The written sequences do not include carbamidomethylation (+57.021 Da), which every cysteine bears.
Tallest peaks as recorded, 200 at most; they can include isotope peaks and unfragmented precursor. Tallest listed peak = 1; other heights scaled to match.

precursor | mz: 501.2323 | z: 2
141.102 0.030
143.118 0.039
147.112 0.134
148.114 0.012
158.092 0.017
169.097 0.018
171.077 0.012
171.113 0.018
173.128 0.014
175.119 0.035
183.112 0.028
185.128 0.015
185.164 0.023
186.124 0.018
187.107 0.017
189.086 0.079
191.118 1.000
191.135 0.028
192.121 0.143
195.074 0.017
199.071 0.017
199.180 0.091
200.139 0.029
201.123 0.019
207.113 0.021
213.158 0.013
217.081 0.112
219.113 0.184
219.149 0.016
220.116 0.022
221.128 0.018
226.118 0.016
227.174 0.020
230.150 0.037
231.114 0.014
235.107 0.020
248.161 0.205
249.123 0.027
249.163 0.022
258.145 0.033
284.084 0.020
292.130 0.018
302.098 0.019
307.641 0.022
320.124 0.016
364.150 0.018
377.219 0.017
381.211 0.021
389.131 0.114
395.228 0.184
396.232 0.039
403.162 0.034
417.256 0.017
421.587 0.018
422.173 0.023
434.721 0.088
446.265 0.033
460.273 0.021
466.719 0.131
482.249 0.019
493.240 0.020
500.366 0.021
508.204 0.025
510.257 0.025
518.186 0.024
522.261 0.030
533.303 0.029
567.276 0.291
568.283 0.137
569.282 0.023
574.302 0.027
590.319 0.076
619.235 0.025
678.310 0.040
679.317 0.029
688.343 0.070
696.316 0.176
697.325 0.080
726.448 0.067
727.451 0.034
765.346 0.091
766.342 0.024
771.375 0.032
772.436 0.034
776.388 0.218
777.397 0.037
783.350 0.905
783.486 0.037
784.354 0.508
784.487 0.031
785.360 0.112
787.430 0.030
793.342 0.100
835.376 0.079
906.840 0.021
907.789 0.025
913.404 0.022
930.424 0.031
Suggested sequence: AFSEGDFTK
How sure: near certain
Runners-up: none found
PTMs: none; Elemental formula: C45H64N10O16; Calculated mass: 1000.4502 Da; Matched intensity: 69%; Cleavages seen: 8 of 8; Protein: Adventurous gliding motility protein U (B9G79_11430, A0A1Z3N9J3); Neutral mass: 1000.450 Da; Residues whose order the peaks leave open: none
What each peak is:
147.11  y1
148.11  y1 iso1
189.09  SE-28 internal
191.12  a2
192.12  a2 iso1
199.07  SE-18 internal
207.11  FS-28 internal
217.08  SE internal
219.11  b2
220.12  b2 iso1
221.13  FT-28 internal
230.15  y2-18
231.11  FT-18 internal
235.11  FS internal
248.16  y2
249.12  FT internal
249.16  y2 iso1
302.10  EGD internal
320.12  GDF internal
364.15  FSE internal
377.22  y3-18
389.13  SEGD internal
395.23  y3
396.23  y3 iso1
510.26  y4
567.28  y5
568.28  y5 iso1
569.28  y5 iso2
678.31  y6-18
679.32  y6-18 iso1
696.32  y6
697.33  y6 iso1
765.35  y7-18
783.35  y7
784.35  y7 iso1
785.36  y7 iso2
930.42  y8

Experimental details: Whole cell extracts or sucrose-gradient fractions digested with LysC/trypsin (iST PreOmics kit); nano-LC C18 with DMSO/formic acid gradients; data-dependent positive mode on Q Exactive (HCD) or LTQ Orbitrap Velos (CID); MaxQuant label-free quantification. Sample conditions: organism: Bdellovibrio bacteriovorus; material: cells; extract: whole cell extract; method: Q Exactive, HCD, 120 min gradient. Enzymatic digestion was performed using trypsin. How were the ions fragmented? By HCD.